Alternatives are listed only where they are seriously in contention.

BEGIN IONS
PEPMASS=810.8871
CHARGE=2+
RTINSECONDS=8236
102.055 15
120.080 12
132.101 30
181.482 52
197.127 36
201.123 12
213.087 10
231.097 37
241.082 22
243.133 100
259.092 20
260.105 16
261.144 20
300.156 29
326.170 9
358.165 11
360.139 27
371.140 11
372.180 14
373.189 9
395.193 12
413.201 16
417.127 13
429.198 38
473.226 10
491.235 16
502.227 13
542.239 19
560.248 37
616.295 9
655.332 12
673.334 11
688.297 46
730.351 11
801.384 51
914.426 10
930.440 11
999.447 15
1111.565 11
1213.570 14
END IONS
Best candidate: ADLEMQIESLTEEL (99%)
Modifications: none | Elemental formula: C68H113N15O28S | Calculated mass: 1619.7600 Da | Intensity explained: 70% | Taxon: Homo sapiens | Precursor neutral mass: 1619.760 Da | Order not shown by the fragments: A1-L3, S9-L10, T11-E12
Fragment ions:
- Imm-E, 102.055
- y_1, 132.101
- internal SL, 201.123
- internal TE-H2O, 213.087
- internal TE, 231.097
- internal EE-H2O, 241.082
- y_2-H2O, 243.133
- internal EE, 259.092
- internal MQ, 260.105
- y_2, 261.144
- b_3, 300.156
- internal TEE, 360.139
- y_3-H2O, 372.180
- internal MQI, 373.189
- b_4, 429.198
- y_4-H2O, 473.226
- y_4, 491.235
- b_5, 560.248
- y_6-H2O, 673.334
- b_6, 688.297
- b_7, 801.384
- b_8, 930.440
- b_9-H2O, 999.447
- b_11-H2O, 1213.570

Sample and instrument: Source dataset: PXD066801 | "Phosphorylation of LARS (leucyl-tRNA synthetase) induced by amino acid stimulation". Taxonomy: Homo sapiens. Recorded for this sample: strain: HEK293T; material: cells; genotype: overexpression of FLAG-tagged LARS; extract: anti-FLAG affinity purification, in-gel digest of LARS band. Cleavage enzyme: trypsin. These spectra were measured on Orbitrap Eclipse.